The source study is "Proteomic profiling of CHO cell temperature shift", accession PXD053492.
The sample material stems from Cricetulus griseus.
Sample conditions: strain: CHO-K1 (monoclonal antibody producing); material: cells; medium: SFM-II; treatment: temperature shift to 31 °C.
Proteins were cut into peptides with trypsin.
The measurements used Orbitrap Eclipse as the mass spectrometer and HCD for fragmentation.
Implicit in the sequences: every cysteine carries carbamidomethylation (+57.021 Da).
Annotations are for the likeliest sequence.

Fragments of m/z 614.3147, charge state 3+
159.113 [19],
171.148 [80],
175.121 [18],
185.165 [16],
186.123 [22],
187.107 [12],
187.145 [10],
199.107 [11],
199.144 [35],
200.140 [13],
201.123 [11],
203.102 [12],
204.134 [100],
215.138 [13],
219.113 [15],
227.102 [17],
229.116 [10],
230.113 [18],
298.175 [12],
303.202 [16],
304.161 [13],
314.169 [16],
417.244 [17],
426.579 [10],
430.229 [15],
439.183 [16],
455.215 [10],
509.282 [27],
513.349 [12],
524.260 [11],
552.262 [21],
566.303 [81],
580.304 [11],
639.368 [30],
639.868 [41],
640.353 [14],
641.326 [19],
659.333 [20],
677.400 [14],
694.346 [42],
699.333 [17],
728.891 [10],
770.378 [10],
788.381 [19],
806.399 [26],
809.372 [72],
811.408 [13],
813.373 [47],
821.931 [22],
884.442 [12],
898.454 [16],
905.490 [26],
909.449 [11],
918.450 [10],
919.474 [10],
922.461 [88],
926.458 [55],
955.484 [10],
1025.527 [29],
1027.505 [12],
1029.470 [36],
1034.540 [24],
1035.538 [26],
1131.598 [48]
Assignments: 175.121 -> y1 | 304.161 -> y2 | 417.244 -> y3 | 580.304 -> y4 | 694.346 -> y5 | 809.372 -> y6 | 922.461 -> y7 | 1035.538 -> y8 | 203.102 -> b2 | 430.229 -> b4 | 659.333 -> b6 | 806.399 -> b7 | 919.474 -> b8 | 811.408 -> y13-NH3 2+ | 641.326 -> b6-H2O | 788.381 -> b7-H2O
Putative peptide: TTQVTQFILDNYIER - very strong, 99%
Modified residues: none
Elemental formula: C82H129N21O27
Error: -7.8 ppm
Intensity explained: 27%
Backbone bonds with an ion: 11 of 14
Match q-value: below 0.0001
Neutral mass: 1839.922 Da